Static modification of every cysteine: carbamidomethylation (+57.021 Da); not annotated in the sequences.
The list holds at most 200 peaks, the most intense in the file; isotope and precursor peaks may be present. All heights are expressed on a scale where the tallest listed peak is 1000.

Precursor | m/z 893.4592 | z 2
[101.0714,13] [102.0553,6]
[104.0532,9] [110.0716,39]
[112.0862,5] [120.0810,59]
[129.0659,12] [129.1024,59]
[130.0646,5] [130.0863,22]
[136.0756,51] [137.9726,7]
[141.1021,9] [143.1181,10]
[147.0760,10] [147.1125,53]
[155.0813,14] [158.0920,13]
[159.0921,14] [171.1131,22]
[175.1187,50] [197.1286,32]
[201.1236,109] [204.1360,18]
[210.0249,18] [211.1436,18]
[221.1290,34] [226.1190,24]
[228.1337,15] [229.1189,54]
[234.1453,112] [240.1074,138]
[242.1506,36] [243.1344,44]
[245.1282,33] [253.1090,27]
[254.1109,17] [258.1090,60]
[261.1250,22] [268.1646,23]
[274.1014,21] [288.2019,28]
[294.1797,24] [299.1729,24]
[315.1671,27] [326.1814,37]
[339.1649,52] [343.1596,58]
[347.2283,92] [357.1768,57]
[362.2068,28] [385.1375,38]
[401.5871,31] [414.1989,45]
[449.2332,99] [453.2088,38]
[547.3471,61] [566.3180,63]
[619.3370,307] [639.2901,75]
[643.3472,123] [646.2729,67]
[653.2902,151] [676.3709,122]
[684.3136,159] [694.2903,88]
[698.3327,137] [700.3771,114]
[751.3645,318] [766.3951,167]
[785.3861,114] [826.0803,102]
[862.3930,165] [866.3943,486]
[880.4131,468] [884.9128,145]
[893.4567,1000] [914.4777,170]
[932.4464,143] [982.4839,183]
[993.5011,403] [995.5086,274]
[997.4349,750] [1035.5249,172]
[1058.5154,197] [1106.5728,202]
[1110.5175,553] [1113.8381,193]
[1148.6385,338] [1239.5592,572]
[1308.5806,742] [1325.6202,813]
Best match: DLNASHLDMLESILSK
ID confidence: very strong
Alternatives: none close
Formula: C76H128N20O27S
Explained intensity: 49%
Precursor neutral mass: 1784.904 Da
Order not fixed by the main ion series: D1-L2, S12-I13
Peaks accounted for: 893.4567 is precursor++, 997.4349 is b9, 1308.5806 is b12-H2O, 1239.5592 is b11, 1110.5175 is b10, 866.3943 is b8, 1148.6385 is y10, 751.3645 is b7, 1035.5249 is y9, 643.3472 is y11++, 234.1453 is y2, 201.1236 is a2, 347.2283 is y3, 547.3471 is y5, 129.1024 is y1-H2O, 343.1596 is b3, 229.1189 is b2, 147.1125 is y1, 414.1989 is b4, 243.1344 is internal LE, 110.0716 is immonium H, 453.2088 is internal SHLD, 315.1671 is a3, 299.1729 is internal LNA, 130.0863 is y1-NH3, 228.1337 is internal LN, 104.0532 is immonium M, 102.0553 is immonium E

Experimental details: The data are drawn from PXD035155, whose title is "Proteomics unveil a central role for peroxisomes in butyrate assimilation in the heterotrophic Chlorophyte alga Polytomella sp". The sample comes from Polytomella sp. SAG 198.80. Experimental condition: strain: SAG 198.80; material: cells; medium: HBP medium with butyrate (1 gC/L); time: exponential growth phase. Peptides were produced with trypsin as the protease. The instrument in this experiment was Q Exactive HF.